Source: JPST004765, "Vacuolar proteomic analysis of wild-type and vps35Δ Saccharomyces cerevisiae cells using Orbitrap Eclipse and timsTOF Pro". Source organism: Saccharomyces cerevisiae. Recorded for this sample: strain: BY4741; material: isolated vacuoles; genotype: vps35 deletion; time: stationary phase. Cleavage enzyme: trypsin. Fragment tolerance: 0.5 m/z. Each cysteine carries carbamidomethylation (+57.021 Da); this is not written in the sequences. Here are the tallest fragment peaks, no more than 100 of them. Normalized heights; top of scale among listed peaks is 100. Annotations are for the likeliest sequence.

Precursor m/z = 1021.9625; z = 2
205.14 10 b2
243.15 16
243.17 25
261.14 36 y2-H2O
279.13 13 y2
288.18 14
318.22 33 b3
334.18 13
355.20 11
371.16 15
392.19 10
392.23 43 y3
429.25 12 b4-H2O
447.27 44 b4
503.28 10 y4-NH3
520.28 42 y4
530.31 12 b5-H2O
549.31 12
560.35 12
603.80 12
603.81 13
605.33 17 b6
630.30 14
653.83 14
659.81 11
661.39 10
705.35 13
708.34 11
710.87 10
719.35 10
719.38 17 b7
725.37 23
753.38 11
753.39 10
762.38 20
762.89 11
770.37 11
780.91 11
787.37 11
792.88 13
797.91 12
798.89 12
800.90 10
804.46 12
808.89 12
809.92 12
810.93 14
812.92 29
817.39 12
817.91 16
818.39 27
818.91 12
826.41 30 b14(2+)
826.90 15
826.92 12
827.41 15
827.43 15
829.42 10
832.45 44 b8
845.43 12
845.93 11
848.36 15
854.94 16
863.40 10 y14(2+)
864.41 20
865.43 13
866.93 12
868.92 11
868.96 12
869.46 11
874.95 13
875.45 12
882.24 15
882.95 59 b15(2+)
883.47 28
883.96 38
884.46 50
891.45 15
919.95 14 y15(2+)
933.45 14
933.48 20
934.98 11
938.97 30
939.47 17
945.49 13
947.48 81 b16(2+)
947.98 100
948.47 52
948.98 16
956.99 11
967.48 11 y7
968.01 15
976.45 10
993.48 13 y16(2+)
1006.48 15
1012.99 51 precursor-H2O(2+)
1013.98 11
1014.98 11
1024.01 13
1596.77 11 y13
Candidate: GFLETGNLEDHFYQLEM, firm, 99%
PTMs: none
Calculated mass: 2041.9091 Da
Share of listed intensity explained: 32%
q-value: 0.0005
From protein: V-type proton ATPase subunit d (VMA6, P32366)
Species: Saccharomyces cerevisiae
Cleavage: one end was not made by the enzyme
Order taken from the database: T5-G6, E9-D10, H11-Y13